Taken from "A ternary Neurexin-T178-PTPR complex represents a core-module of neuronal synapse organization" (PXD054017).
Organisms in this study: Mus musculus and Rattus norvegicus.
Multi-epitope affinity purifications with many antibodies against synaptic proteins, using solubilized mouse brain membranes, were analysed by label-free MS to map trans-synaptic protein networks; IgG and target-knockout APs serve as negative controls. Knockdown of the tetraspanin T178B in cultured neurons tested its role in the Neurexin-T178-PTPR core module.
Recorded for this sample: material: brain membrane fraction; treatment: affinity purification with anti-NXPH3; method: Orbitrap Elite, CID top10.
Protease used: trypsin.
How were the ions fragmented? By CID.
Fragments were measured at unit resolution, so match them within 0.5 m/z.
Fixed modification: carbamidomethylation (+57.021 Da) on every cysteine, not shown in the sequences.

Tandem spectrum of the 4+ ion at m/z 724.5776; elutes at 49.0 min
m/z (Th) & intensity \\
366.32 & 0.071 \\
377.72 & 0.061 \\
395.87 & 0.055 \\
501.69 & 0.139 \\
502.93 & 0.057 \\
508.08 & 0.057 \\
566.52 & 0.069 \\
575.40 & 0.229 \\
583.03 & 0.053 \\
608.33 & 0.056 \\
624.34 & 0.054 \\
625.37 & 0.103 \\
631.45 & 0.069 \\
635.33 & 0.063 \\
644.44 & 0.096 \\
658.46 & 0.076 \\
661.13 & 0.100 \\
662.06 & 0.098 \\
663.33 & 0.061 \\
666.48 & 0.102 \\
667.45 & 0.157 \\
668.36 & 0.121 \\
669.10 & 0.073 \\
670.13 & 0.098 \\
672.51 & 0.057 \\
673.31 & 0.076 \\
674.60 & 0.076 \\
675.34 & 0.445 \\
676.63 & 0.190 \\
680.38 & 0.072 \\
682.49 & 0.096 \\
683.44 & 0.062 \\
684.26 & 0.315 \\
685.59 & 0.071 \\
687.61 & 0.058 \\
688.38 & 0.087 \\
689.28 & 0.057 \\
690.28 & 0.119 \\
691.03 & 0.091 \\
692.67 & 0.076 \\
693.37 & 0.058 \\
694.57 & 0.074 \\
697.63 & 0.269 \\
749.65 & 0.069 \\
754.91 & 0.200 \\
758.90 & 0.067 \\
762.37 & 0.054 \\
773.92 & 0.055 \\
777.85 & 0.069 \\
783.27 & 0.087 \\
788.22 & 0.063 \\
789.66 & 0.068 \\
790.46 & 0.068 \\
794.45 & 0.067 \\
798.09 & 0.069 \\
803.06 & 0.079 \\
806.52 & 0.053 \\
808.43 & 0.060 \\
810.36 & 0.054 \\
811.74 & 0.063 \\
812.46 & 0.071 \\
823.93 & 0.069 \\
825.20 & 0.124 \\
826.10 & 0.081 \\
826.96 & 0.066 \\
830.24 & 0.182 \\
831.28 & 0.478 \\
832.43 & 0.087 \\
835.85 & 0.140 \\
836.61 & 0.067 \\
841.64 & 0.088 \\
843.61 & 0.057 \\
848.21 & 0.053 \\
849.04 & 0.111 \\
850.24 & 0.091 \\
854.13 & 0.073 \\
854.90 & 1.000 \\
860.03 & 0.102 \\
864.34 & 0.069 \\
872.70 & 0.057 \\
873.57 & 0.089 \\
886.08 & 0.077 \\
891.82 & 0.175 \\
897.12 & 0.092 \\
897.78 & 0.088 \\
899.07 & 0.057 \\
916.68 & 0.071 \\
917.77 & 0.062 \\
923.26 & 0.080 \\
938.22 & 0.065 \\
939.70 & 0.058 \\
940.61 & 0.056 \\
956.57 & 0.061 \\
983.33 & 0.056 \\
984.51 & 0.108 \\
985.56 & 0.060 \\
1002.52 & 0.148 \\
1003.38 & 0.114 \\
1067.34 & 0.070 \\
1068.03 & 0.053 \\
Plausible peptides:
  M(ox)GQAGSTISNSHAQ(deam)PFDFPDDSQNAKK (more likely than not, 65%)
  M(ox)GQAGSTISN(deam)SHAQPFDFPDDSQNAKK (less likely, 20%)
  M(ox)GQAGSTISNSHAQPFDFPDDSQNAKK selected as M+1 (less likely, 5%)
From protein: Gap junction alpha-1 protein (Gja1, P23242)
Position in protein: 320-346
Neutral mass: 2894.281 Da
Fragment annotation under the best match:
854.90: y15^2
831.28: b9-H2O or y23^3
675.34: y6
575.40: y10^2
754.91: y13^2
1002.52: y9
501.69: y9^2
1003.38: y9 M+1
984.51: y9-H2O
790.46: y7
985.56: y9-H2O M+1
762.37: b8